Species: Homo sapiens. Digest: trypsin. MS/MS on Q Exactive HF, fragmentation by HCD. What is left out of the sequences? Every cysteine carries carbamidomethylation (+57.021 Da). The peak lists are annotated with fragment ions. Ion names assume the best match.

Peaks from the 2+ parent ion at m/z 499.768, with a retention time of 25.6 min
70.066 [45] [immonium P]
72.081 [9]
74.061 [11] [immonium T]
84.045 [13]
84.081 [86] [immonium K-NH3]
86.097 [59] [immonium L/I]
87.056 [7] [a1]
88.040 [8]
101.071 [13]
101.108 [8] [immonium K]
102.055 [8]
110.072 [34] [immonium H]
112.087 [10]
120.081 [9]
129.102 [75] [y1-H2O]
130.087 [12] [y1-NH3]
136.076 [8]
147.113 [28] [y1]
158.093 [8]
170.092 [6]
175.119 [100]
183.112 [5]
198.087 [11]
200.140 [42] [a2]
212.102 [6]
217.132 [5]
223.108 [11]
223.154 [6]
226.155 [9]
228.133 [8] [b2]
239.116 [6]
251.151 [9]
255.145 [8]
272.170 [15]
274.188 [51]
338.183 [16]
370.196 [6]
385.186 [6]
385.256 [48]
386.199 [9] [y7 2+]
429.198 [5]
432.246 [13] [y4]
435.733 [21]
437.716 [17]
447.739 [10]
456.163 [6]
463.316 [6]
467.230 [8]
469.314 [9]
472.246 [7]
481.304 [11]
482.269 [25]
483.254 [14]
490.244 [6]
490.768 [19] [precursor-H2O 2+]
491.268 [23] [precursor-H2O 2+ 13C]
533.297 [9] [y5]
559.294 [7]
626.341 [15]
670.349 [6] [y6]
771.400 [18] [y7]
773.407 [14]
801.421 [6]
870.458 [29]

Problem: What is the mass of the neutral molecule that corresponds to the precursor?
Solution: In daltons, 997.521, from (m/z − 1.00728) × 2.

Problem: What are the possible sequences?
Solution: NITHTPSTK
ID confidence: very strong
Runners-up: n/a

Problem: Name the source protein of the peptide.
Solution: CAP-Gly domain-containing linker protein 4 (CLIP4, Q8N3C7), residues 358 to 366.

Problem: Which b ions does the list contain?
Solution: b2.